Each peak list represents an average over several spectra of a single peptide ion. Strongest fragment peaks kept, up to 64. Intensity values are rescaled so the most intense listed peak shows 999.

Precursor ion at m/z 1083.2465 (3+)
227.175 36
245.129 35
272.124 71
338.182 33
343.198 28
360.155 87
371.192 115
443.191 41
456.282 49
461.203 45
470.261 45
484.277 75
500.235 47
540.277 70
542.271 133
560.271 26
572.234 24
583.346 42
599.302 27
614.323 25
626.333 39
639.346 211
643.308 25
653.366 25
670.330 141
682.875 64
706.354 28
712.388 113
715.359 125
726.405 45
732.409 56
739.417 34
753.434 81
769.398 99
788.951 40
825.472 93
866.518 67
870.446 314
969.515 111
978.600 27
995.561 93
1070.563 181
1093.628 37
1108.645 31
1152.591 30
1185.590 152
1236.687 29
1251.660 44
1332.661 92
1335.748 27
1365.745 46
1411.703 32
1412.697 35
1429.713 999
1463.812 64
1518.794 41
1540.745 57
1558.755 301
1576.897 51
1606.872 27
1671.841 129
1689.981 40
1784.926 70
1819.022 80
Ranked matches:
- VIN(+0.98)GVVELPKDQAVLIEPFDTVTVQGFYR: 99%
Chemical formula: C150H235N35O45
Explained intensity: 82%
From protein: Protein YdgH (ydgH, P76177)
Residues: 103-131
Residues the ladder does not order: V1-V5, P9-A13, G26-F27, Y28-R29
Labelled peaks: 1429.713 = y12, 870.446 = y7, 1558.755 = y13, 639.346 = internal-PKDQAV, 1070.563 = y9, 1185.590 = y10, 670.330 = y5, 542.271 = y4, 1671.841 = y14, 715.359 = y12 2+, 371.192 = internal-N(+0.98)GVV, 712.388 = b7, 969.515 = y8, 769.398 = y6, 825.472 = b8, 1332.661 = y11, 360.155 = internal-PFD, 1819.022 = b17, 484.277 = b5, 272.124 = internal-N(+0.98)GV, 540.277 = internal-PKDQA, 1784.926 = y15, 682.875 = b13 2+, 1463.812 = b14, 1540.745 = y13-H2O, 732.409 = b14 2+, 1576.897 = b15, 456.282 = a5, 461.203 = internal-PFDT, 583.346 = b6, 1689.981 = b16, 788.951 = b15 2+, 227.175 = internal-LI, 245.129 = internal-PF, 1412.697 = y12-NH3, 338.182 = y2, 1411.703 = y12-H2O, 706.354 = y12-H2O 2+, 560.271 = internal-PFDTV

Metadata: Taxon: Escherichia coli. Fragmented by HCD.